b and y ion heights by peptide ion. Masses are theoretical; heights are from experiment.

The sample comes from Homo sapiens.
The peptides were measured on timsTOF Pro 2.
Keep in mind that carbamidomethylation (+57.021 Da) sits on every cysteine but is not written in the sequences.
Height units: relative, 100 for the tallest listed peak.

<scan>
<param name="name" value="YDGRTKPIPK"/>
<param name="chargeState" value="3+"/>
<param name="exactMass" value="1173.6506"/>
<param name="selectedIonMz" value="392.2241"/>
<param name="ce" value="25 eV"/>
<mass>244.17 279.10 409.71 448.79 506.30 582.40 593.27 721.36</mass>
<y>43 56 100 77 73 40 44 83</y>
<assignment>"y2" "b2" "b7^2" "y8^2" "y9^2" "y5" "b5" "b6"</assignment>
</scan>

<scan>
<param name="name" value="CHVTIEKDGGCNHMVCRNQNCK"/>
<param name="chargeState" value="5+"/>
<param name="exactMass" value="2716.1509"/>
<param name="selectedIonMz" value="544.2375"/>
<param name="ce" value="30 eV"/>
<mass>298.10 307.14 370.67 397.17 490.21 498.21 611.30 629.27 839.34</mass>
<y>81 40 76 56 100 52 13 69 42</y>
<assignment>"b2" "y2" "b6^2" "b3" "y7^2" "b4" "b5" "b11^2" "y13^2"</assignment>
</scan>

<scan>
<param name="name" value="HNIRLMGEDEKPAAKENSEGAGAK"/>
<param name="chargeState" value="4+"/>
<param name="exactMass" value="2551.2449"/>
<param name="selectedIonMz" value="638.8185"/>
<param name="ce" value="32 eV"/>
<mass>252.11 261.15 275.17 317.69 346.21 365.19 383.21 403.23 411.72 476.25 495.75 531.26 532.27 533.76 566.78 598.28 615.31 619.30 634.38 662.33 679.36 733.35 743.88 746.37 765.42 781.89 801.39 822.44 862.39 865.91 894.42 910.46 951.48 967.48 990.49 1061.52 1066.51 1075.52 1132.56 1168.06 1195.55 1229.61 1323.65</mass>
<y>47 40 25 30 19 21 37 33 34 68 33 35 30 35 72 56 71 35 17 100 34 35 25 60 17 81 32 16 50 16 25 43 39 32 38 27 25 16 24 25 28 32 24</y>
<assignment>"b2" "b4^2" "y3" "b5^2" "y4" "b3" "b6^2" "y5" "b7^2" "b8^2" "y10^2" "y11^2" "y6" "b9^2" "y12^2" "b10^2" "y13^2" "y7" "b5" "b11^2" "y14^2" "y8" "y15^2" "b13^2" "b6" "b14^2" "y16^2" "b7" "y9" "y17^2" "y18^2" "b16^2" "b8" "b17^2" "y10" "y11" "b9" "b19^2" "y12" "b22^2" "b10" "y13" "b11"</assignment>
</scan>

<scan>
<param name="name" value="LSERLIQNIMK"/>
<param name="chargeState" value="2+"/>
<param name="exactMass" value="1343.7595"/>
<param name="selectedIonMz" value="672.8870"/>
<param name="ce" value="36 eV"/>
<mass>278.15 391.24 486.27 599.35 633.34 712.44 746.42 840.49 954.54 1067.62 1198.66</mass>
<y>42 49 47 67 57 34 64 64 84 14 100</y>
<assignment>"y2" "y3" "b4" "b5" "y5" "b6" "y6" "b7" "b8" "b9" "b10"</assignment>
</scan>